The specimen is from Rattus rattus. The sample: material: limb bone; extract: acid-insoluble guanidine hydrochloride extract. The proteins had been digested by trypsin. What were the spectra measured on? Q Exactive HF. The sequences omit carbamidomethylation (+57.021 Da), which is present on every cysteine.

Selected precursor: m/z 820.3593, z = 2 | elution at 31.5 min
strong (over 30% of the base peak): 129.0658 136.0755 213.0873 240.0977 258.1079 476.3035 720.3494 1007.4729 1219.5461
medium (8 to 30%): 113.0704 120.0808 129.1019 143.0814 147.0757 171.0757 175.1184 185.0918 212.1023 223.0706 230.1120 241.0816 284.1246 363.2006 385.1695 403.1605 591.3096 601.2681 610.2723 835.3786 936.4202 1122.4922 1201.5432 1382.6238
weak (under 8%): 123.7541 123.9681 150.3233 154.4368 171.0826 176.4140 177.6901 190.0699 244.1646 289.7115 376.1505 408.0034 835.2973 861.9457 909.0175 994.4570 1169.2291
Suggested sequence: EQYPDATDEDLTSR (99%)
Modified residues: none; Chemical formula: C67H102N18O30; Calculated mass: 1638.7009 Da; Backbone bonds with an ion: 10 of 13; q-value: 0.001; Termini: one end was not made by the enzyme
Peak annotations:
y11: 1219.5461
Imm-Y: 136.0755
b2: 258.1079
b2-H2O: 240.0977
y9: 1007.4729
int PD: 213.0873
y6: 720.3494
y10: 1122.4922
y1: 175.1184
y7: 835.3786
int PDA: 284.1246
b2-NH3: 241.0816
y8: 936.4202
y11-H2O: 1201.5432
y5: 591.3096
y3: 363.2006
int PD-CO: 185.0918
y12: 1382.6238
y11^2: 610.2723
b3-H2O: 403.1605
int PDAT: 385.1695
a2: 230.1120
y11-H2O^2: 601.2681
int YPD: 376.1505